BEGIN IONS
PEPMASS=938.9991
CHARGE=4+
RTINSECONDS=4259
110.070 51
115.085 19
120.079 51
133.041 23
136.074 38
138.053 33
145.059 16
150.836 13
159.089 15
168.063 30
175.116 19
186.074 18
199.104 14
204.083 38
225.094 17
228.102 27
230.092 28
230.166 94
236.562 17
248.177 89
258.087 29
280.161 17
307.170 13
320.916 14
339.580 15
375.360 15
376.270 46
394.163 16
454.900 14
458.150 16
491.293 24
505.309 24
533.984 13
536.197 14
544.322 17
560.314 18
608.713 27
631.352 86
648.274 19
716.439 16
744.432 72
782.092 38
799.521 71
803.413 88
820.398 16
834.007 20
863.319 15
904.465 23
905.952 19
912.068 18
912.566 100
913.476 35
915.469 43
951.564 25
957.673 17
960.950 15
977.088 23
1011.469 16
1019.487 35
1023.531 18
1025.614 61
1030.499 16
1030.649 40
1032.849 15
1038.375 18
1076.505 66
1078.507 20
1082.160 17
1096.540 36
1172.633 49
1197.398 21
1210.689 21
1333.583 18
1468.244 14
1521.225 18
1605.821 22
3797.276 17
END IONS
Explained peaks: 133.041 (immonium C(cam)), 230.166 (intact tag), 280.161 (y3-NH3²⁺), 376.270 (y1), 505.309 (y2), 544.322 (b3), 608.713 (y10³⁺), 631.352 (b4), 716.439 (a5), 744.432 (b5), 799.521 (y8²⁺), 904.465 (b6), 912.566 (y10²⁺), 977.088 (y11²⁺), 1019.487 (b7), 1025.614 (y12²⁺), 1030.649 (y5), 1076.505 (b8), 1082.160 (y13²⁺), 1210.689 (y15²⁺), 1333.583 (b10)
Rank 1: (+229.16)-SLNSLC(+57.02)DGPC(+57.02)PC(+57.02)LPEPEPLK(+229.16)PK(+229.16)AEK(+229.16) [secure, 99%]
Modifications: a TMT 6/10/11-plex tag on the N-terminus, carbamidomethylation on C6, carbamidomethylation on C10, carbamidomethylation on C12, a TMT 6/10/11-plex tag on K20, a TMT 6/10/11-plex tag on K22 and a TMT 6/10/11-plex tag on K25
Elemental formula: C153[13C]16H278N36[15N]4O48S3
Share of listed intensity explained: 39%
Cleavages seen: 15 of 24
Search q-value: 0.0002
From protein: Testican-1 (Spock1, Q62288)
Location: 174-198
Species: Mus musculus
Neutral mass: 3751.967 Da

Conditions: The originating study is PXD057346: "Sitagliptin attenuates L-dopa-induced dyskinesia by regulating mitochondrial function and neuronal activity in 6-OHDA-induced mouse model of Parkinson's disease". Derived from Mus musculus. Conditions of this sample: run type: fraction series; material: striatum; mixed conditions: vehicle + L-dopa and sitagliptin + L-dopa; fraction: fraction 07. Digestion was done with trypsin. Fragmentation was carried out by HCD, with Orbitrap Exploris 240 as the instrument.